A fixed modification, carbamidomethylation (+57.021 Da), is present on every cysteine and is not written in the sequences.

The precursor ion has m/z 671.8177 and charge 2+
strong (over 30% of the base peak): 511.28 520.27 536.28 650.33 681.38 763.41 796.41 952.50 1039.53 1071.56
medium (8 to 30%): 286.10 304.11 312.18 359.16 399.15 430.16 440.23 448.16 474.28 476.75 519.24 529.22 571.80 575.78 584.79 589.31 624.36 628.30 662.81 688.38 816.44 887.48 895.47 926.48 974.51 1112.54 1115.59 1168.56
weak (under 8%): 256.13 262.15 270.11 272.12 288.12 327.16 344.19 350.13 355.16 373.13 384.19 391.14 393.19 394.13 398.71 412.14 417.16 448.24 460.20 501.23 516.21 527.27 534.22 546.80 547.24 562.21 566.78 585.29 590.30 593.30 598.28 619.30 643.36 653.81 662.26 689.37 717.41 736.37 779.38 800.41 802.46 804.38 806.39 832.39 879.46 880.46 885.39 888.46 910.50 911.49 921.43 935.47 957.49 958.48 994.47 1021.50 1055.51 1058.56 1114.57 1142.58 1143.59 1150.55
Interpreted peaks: 262.15 y2 +SR, 393.19 y3 +M, 593.30 y5 +SL, 650.33 y6 +G, 763.41 y7 +L, 926.48 y8 +Y, 1055.51 y9 +E, 1112.54 y10 +G, 288.12 b3 +ETG, 417.16 b4 +E, 270.11 b3-H2O, 399.15 b4-H2O, 562.21 b5-H2O, 662.81 parent-H2O²⁺
Rank 1: ETGEYLGSLMSR
Estimated confidence: 0.99
PTMs: none
Intensity explained: 16%
Bond coverage: 8 of 11
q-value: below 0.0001
Organism: Myxococcus xanthus
Order not shown by the fragments: E1-T2, S8-L9, S11-R12
Likely co-fragmented peptide: EAAPSAQVDWLR, charge 2, m/z 671.85; its peaks: 272.12 b3, 474.28 y3, 589.31 y4, 688.38 y5, 816.44 y6, 974.51 y8, 1071.56 y9, 1168.56 b11

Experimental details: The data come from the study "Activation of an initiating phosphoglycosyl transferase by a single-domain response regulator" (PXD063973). The sample was sourced from Myxococcus xanthus DK 1622. Sample details: strain: DK1622 background; material: cells. Protease for the digest: trypsin. Instrument and fragmentation method: Orbitrap Exploris 480, HCD.